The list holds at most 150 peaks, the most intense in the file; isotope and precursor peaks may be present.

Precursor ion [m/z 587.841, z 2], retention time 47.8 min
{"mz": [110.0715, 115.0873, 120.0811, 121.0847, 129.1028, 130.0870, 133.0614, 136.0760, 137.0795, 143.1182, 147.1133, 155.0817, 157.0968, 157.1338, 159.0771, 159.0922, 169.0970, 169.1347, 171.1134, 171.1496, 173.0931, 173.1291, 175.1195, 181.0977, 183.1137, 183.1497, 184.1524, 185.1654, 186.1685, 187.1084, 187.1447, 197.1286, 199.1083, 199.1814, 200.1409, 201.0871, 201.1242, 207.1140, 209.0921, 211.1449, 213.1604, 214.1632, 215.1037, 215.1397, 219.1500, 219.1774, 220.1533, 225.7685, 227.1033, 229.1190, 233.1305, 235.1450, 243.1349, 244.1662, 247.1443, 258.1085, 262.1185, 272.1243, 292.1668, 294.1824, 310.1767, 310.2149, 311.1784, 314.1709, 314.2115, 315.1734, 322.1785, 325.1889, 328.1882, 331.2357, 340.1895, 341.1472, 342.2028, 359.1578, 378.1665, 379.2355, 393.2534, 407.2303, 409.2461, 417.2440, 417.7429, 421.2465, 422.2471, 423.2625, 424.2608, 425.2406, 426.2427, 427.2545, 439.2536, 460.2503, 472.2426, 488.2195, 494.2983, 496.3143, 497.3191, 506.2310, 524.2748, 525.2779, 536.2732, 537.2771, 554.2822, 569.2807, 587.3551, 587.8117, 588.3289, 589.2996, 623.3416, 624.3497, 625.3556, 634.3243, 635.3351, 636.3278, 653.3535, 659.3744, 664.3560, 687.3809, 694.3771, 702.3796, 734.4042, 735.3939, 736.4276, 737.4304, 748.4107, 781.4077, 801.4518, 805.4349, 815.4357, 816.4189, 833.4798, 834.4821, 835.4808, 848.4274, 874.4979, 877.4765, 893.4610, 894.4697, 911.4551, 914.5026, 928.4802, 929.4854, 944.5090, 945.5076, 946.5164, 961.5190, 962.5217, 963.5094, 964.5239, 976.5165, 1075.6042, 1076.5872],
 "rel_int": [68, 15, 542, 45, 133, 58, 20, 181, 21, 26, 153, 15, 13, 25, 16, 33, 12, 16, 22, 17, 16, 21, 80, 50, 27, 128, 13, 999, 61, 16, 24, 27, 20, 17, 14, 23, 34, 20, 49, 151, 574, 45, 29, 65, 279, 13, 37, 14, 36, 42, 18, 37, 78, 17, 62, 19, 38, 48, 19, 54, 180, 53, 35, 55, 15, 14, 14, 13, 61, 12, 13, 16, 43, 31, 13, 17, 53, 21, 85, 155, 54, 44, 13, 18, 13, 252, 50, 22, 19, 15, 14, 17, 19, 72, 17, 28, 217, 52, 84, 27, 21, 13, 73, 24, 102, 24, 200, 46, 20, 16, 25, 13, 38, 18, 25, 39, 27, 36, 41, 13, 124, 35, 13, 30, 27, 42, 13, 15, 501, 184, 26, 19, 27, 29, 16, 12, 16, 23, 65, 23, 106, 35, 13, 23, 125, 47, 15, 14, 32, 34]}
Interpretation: VLEPLVDVYK (99%)
Elemental formula: C56H91N11O16
Neutral mass: 1173.667 Da
Ions assigned: 147.1133 = y1; 310.1767 = y2; 409.2461 = y3; 524.2748 = y4; 623.3416 = y5; 736.4276 = y6; 833.4798 = y7; 417.2440 = y7^2+; 962.5217 = y8; 1075.6042 = y9; 213.1604 = b2; 342.2028 = b3; 439.2536 = b4; 129.1028 = y1-H2O; 130.0870 = y1-NH3; 292.1668 = y2-H2O; 944.5090 = y8-H2O; 421.2465 = b4-H2O; 185.1654 = a2; 314.2115 = a3; 183.1497 = PL-CO internal; 187.1084 = VD-CO internal; 199.1083 = EP-CO internal; 209.0921 = EP-H2O internal; 211.1449 = PL internal; 215.1037 = VD internal; 215.1397 = LE-CO internal; 227.1033 = EP internal; 243.1349 = LE internal; 310.2149 = PLV internal; 314.1709 = VDV internal; 322.1785 = LEP-H2O internal; 328.1882 = LVD internal; 340.1895 = LEP internal; 378.1665 = DVY internal; 425.2406 = PLVD internal; 427.2545 = LVDV internal; 136.0760 = immonium Y; 137.0795 = immonium Y isotope; 184.1524 = PL-CO internal isotope; 186.1685 = a2 isotope; 214.1632 = b2 isotope; 311.1784 = y2 isotope; 315.1734 = VDV internal isotope; 417.7429 = y7^2+ isotope; 422.2471 = b4-H2O isotope; 426.2427 = PLVD internal isotope; 525.2779 = y4 isotope; 624.3497 = y5 isotope; 625.3556 = y5 2nd isotope; 737.4304 = y6 isotope; 834.4821 = y7 isotope; 835.4808 = y7 2nd isotope; 945.5076 = y8-H2O isotope; 946.5164 = y8-H2O 2nd isotope

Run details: Digest: trypsin. Fragmented by HCD.